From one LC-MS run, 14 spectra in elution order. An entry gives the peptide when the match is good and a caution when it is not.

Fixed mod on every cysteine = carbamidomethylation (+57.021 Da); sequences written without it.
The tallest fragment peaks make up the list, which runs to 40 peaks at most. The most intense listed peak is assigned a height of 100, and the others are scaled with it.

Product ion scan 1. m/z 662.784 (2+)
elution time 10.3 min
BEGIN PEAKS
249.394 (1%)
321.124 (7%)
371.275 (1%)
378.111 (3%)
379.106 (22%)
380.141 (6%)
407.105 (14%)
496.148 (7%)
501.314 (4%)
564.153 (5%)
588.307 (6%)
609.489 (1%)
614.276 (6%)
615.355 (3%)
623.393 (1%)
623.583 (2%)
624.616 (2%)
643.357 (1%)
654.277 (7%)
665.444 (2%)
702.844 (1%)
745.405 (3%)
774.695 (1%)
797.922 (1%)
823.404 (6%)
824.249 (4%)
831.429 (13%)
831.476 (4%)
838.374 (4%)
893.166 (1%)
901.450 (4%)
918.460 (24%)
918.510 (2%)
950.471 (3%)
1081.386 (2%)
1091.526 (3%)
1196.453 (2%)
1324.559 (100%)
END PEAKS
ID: YY[+79.9663]SSENTRPK (50%) or Y[+79.9663]YSSENTRPK (45%)
Annotation, taking the likeliest candidate:
379.11 a2
501.31 y4
615.36 y5
824.25 b6
831.43 y7
918.46 y8
1081.39 b8
1324.56 p

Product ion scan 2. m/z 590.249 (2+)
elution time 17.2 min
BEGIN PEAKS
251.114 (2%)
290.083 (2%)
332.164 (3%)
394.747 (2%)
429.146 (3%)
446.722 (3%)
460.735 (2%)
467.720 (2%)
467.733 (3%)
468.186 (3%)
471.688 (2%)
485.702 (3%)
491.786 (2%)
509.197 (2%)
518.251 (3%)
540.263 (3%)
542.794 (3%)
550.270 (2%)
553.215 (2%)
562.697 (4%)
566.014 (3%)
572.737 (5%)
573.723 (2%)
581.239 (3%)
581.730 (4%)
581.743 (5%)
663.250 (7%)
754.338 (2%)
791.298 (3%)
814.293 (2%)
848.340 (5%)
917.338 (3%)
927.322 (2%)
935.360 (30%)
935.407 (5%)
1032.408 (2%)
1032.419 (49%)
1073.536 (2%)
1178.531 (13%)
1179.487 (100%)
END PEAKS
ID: FPSGQY[+79.9663]ASSR (40%) or FPSGQYAS[+79.9663]SR (30%) or FPSGQYASS[+79.9663]R (25%)
Annotation, taking the likeliest candidate:
332.16 b3
468.19 y8++
581.24 p-H2O++
581.73 p-NH3++
663.25 y5
791.30 y6
814.29 b7-NH3
848.34 y7
917.34 y8-H2O
935.36 y8
1032.42 y9
1179.49 p

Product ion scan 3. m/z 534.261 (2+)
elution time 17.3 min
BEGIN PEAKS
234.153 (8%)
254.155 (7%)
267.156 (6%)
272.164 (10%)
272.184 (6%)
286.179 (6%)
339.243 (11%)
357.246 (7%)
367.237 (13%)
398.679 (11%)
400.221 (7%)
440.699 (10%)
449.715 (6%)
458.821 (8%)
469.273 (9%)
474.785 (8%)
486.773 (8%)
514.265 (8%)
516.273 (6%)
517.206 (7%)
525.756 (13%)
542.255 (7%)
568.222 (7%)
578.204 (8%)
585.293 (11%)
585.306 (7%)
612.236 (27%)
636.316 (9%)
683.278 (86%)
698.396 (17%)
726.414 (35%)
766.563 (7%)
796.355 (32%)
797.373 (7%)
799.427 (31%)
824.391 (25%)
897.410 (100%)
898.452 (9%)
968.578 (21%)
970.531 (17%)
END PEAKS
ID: no confident match

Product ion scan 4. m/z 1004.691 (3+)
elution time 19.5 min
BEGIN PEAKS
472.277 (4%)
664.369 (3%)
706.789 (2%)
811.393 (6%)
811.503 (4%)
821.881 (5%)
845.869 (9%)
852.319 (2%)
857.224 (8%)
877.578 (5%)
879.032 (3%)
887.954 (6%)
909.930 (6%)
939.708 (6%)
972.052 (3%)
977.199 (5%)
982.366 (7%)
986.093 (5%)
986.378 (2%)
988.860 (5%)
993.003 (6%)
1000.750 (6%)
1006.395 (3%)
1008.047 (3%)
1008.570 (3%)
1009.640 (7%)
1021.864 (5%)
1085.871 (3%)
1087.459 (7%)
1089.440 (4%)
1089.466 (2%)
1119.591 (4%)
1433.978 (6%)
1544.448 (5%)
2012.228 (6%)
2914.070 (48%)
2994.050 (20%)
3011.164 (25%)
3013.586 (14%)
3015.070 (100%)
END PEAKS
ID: unassigned

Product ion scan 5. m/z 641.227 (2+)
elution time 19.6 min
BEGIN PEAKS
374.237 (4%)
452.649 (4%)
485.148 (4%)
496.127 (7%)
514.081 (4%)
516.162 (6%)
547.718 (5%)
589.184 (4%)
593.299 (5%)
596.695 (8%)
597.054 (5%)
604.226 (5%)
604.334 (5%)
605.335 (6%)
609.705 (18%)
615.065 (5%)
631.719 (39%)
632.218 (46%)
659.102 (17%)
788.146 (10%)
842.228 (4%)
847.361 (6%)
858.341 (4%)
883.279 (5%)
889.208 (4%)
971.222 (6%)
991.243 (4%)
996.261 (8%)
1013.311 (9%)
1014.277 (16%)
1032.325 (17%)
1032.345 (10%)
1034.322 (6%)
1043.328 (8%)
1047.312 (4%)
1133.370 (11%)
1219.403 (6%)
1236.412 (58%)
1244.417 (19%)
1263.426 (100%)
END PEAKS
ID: no confident match

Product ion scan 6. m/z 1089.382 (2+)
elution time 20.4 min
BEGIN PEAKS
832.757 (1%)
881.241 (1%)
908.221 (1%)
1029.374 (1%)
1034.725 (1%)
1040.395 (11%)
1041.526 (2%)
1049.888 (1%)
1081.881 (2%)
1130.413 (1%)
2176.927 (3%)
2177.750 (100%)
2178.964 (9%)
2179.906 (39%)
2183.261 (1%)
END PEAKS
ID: YAKES[+79.9663]LKEEDES[+79.9663]DDDNM (25%) or Y[+79.9663]AKES[+79.9663]LKEEDESDDDNM (20%) or Y[+79.9663]AKESLKEEDES[+79.9663]DDDNM (10%)
Annotation, taking the likeliest candidate:
1040.40 p-H3PO4++
2177.75 p

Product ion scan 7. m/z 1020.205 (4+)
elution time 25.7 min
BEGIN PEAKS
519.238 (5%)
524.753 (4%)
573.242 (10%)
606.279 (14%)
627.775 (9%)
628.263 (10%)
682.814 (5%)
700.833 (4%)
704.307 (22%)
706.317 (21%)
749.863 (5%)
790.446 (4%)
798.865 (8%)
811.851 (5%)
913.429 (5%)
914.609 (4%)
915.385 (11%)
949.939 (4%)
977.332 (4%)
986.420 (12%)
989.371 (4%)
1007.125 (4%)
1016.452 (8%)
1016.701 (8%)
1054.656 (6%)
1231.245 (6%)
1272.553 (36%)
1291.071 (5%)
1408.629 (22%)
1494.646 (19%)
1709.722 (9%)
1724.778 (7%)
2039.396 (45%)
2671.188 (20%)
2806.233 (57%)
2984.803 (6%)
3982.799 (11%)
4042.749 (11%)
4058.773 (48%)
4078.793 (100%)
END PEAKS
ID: NVQQDNSEAGTQPQVQTDAQQTSQSPPS[+79.9663]PELTSEENK (50%) or NVQQDNSEAGTQPQVQTDAQQTSQSPPSPELT[+79.9663]SEENK (35%)
Annotation, taking the likeliest candidate:
519.24 y4
606.28 y5
704.31 y12++
811.85 y14++
915.39 b8
986.42 b9
1272.55 b12
1291.07 y23++
1494.65 y13
1709.72 y15
1724.78 b16
2039.40 p++
2671.19 b25
2806.23 y25

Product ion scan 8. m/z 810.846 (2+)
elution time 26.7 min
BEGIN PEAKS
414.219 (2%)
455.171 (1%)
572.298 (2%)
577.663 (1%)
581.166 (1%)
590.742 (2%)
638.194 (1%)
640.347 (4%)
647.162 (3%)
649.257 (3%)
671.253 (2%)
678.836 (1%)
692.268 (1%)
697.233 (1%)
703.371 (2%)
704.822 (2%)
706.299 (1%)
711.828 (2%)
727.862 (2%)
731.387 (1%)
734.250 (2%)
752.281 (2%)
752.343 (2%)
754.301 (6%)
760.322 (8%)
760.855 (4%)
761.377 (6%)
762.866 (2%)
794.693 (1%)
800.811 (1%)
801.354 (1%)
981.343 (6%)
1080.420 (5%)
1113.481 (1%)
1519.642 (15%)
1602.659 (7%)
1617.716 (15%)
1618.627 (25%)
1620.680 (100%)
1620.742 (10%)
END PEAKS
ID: LPACVVDCGTGY[+79.9663]TK (50%) or LPACVVDCGT[+79.9663]GYTK (20%) or LPACVVDCGTGYT[+79.9663]K (20%)
Annotation, taking the likeliest candidate:
640.35 b6
649.26 y5
754.30 y13++
981.34 y8
1080.42 y9
1620.68 p

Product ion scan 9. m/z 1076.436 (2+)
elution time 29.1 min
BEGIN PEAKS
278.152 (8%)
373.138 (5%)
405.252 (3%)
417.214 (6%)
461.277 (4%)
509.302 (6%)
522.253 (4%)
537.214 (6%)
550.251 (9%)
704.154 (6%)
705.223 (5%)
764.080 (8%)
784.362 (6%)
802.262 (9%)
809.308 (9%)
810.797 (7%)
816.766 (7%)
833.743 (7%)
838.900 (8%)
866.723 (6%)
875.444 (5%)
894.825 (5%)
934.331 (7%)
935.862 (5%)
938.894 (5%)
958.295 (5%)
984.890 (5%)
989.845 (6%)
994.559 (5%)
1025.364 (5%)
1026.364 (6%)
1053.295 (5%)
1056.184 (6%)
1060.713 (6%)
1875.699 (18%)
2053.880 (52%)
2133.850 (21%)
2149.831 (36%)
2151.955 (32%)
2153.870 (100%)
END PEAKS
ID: YLSADSGDADDS[+79.9663]DADLGSAVK (40%) or YLSADS[+79.9663]GDADDSDADLGSAVK (15%)
Annotation, taking the likeliest candidate:
417.21 b4-H2O
461.28 y5
522.25 a5
550.25 b5
875.44 y9
1875.70 y19

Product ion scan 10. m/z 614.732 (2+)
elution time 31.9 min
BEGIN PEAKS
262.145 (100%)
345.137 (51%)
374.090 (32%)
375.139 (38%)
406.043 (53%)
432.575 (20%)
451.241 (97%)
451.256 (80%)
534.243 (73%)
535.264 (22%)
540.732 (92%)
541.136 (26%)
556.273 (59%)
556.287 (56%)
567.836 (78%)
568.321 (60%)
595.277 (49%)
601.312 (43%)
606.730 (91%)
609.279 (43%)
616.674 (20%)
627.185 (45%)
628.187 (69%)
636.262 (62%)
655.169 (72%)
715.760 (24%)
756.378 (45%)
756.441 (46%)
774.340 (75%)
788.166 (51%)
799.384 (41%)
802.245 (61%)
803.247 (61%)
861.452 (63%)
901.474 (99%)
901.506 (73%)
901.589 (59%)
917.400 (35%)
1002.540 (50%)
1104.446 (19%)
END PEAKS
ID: none found

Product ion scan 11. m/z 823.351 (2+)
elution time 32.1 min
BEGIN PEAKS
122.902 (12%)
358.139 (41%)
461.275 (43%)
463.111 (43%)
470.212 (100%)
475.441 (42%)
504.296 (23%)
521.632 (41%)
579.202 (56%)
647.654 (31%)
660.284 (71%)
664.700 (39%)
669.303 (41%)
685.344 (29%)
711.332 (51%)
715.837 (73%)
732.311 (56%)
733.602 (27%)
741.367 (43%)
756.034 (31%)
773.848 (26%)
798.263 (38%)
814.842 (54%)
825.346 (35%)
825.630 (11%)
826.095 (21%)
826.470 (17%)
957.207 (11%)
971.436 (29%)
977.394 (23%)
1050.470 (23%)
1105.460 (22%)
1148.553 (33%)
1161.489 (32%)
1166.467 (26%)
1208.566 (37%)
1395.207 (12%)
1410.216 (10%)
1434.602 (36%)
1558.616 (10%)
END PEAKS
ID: LY[+79.9663]LAQDDPDSCLR (30%)
Annotation:
470.21 b3
669.30 b5
814.84 p-NH3++
977.39 y8
1105.46 y9

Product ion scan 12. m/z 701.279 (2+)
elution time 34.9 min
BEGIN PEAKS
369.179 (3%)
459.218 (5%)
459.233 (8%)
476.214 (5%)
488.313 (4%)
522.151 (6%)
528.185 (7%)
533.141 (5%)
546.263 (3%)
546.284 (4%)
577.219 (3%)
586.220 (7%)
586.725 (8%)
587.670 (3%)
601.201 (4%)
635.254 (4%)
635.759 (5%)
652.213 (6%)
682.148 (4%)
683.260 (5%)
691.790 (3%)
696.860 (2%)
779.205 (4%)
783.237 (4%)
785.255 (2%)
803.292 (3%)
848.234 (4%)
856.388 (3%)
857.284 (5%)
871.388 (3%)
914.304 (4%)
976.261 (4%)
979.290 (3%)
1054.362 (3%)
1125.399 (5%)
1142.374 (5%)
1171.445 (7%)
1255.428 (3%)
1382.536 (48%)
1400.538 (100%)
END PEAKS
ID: no confident match

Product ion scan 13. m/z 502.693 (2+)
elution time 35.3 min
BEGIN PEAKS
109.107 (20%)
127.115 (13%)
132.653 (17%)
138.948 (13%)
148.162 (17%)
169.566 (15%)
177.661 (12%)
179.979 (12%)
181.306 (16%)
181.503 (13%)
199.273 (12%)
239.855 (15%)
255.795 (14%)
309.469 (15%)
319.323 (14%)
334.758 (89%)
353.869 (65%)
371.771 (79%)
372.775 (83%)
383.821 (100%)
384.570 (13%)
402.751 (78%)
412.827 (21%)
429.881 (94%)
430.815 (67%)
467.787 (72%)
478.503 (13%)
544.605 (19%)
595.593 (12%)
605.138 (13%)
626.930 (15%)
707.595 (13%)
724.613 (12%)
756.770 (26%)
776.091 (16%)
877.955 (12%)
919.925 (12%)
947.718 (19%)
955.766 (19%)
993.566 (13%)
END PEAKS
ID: unassigned

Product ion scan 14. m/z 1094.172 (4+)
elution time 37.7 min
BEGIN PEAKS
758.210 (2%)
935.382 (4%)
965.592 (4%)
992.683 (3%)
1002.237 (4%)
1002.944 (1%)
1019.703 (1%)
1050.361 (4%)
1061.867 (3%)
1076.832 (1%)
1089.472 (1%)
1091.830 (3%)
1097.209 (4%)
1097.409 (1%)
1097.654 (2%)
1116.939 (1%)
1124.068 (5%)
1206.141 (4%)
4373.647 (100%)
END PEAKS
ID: unknown

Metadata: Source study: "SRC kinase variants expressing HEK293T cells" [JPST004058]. The biological source of the sample is Homo sapiens. The peptides come from proteins digested with trypsin.